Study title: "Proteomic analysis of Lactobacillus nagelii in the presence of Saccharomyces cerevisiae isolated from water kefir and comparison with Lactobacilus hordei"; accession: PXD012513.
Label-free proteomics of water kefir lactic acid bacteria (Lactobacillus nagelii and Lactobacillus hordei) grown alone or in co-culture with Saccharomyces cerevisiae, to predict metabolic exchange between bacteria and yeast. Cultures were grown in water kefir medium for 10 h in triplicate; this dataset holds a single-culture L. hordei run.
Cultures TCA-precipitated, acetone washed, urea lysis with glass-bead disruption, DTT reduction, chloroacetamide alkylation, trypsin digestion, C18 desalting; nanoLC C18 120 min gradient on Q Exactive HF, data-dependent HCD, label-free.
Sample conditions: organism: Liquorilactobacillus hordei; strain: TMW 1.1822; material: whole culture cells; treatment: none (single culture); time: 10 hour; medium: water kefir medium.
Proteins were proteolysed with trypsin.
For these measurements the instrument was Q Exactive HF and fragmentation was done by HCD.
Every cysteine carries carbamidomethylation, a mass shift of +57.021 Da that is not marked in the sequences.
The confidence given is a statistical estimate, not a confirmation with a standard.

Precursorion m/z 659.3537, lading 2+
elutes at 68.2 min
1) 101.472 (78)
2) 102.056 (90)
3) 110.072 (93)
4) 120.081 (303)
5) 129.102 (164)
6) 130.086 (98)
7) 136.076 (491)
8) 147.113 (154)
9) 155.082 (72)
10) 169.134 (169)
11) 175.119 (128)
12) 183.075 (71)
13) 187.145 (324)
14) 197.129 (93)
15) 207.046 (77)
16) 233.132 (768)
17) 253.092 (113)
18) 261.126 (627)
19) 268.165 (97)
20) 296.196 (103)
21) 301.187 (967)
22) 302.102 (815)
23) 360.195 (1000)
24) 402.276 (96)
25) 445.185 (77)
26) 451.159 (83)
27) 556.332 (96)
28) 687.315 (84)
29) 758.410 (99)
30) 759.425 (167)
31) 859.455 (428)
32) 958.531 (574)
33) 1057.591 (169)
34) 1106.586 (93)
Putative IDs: {"M(ox)LVVTTENIPGK": "highly likely"}
Calculated mass: 1316.7010 Da | Intensity explained: 62% | Backbone bonds with an ion: 6 of 11 | Source protein: UPF0145 protein BSQ49_10465 (BSQ49_10465, A0A3Q8CD68) | Protein positions: 4-15 | Measured neutral mass: 1316.693 Da | Residues whose order the peaks leave open: M1-L2, T6-I9, P10-G11
Ions assigned: 147.113 (y1), 301.187 (y3), 758.410 (y7), 859.455 (y8), 958.531 (y9), 1057.591 (y10), 261.126 (b2), 360.195 (b3), 129.102 (y1-H2O), 130.086 (y1-NH3), 197.129 (b2-CH4SO), 296.196 (b3-CH4SO), 233.132 (a2), 155.082 (int PG), 268.165 (int IPG), 102.056 (Imm-E)